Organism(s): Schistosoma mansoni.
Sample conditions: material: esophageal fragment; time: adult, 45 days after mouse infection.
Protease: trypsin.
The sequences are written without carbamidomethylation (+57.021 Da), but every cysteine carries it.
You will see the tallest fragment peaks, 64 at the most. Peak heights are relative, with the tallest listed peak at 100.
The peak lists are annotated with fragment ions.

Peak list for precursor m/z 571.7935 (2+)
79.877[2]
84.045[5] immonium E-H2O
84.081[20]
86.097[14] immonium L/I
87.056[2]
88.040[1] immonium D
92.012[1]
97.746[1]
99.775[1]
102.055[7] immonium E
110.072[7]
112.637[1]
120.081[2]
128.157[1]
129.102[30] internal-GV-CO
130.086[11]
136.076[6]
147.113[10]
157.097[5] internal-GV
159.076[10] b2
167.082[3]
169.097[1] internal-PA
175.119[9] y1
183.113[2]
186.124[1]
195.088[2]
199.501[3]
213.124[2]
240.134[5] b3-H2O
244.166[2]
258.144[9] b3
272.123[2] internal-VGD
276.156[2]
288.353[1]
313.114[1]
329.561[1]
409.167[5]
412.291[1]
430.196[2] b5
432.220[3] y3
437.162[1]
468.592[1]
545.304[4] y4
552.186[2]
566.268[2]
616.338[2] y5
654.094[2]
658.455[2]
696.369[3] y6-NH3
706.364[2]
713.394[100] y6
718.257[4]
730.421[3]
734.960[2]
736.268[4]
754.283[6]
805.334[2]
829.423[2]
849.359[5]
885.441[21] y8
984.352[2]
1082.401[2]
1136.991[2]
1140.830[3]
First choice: TGVGDPAIQER
Match probability: 0.99
Precursor error: -0.3 ppm
Organism: Schistosoma mansoni
Neutral mass: 1141.572 Da
Order not fixed by the main ion series: T1-G2, G4-D5, Q9-E10